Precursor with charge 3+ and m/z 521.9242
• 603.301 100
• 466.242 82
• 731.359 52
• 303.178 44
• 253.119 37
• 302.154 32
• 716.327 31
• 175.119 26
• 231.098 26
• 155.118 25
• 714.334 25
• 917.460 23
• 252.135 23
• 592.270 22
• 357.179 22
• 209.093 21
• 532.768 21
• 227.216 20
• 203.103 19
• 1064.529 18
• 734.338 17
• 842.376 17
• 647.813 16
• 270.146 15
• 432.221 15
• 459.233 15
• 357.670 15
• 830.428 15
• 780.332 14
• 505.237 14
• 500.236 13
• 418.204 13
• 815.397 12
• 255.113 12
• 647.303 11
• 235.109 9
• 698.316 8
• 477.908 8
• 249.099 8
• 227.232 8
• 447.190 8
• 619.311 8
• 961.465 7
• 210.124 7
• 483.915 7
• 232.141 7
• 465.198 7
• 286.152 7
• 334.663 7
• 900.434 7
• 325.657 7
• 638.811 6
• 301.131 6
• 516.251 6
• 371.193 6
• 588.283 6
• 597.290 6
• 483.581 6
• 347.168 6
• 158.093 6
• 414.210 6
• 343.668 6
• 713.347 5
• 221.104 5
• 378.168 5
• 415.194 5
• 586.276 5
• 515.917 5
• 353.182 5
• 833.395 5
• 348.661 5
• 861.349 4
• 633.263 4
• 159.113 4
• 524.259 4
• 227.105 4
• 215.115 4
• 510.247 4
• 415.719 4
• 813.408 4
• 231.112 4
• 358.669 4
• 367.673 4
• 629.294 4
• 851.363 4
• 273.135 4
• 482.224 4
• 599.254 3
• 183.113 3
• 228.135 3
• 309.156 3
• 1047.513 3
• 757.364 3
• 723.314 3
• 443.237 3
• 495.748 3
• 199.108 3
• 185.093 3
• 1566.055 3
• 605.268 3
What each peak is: 175.119 y_1 +R; 232.141 y_2 +G; 303.178 y_3 +A; 466.242 y_4 +Y; 603.301 y_5 +H; 302.154 y_5++; 731.359 y_6 +Q; 830.428 y_7 +V; 415.719 y_7++; 917.460 y_8 +S; 459.233 y_8++; 1064.529 y_9 +F; 532.768 y_9++; 597.290 y_10++ +E; 647.813 y_11++ +T; 270.146 b_2 +(+26)-DK; 371.193 b_3 +T; 500.236 b_4 +E; 647.303 b_5 +F; 734.338 b_6 +S; 367.673 b_6++; 961.465 b_8 +VQ; 158.093 y_1-NH3; 215.115 y_2-NH3; 286.152 y_3-NH3; 586.276 y_5-NH3; 714.334 y_6-NH3; 357.670 y_6-NH3++; 813.408 y_7-NH3; 900.434 y_8-NH3; 524.259 y_9-NH3++; 588.283 y_10-H2O++; 638.811 y_11-H2O++; 252.135 b_2-H2O; 253.119 b_2-NH3; 353.182 b_3-H2O; 482.224 b_4-H2O; 629.294 b_5-H2O; 716.327 b_6-H2O; 358.669 b_6-H2O++; 815.397 b_7-H2O; 619.311 a_5; 515.917 precursor-H2O+++; 516.251 precursor-NH3+++; 203.103 internal TE-CO; 228.135 internal VQ; 231.098 internal TE; 235.109 internal FS; 273.135 internal HY-CO; 301.131 internal HY; 378.168 internal TEF; 465.198 internal TEFS
First choice: (+26)-DKTEFSVQHYAGR
Posterior probability: 90%
Modifications: an acetaldehyde adduct on the N-terminus
Calculated monoisotopic mass: 1562.7478 Da
Precursor error: +1.9 ppm
Backbone bonds with an ion: 11 of 12
Protein match: Myosin-11a isoform X1 (myh11a, A0A8M9QFE6)
Position in protein: 578-590
Species: Danio rerio
Neutral mass: 1562.751 Da
Stretches of unproven order: D1-K2

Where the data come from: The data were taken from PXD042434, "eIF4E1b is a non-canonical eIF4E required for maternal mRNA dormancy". Organism(s): Danio rerio. Proteins were proteolysed with trypsin. These are HCD spectra.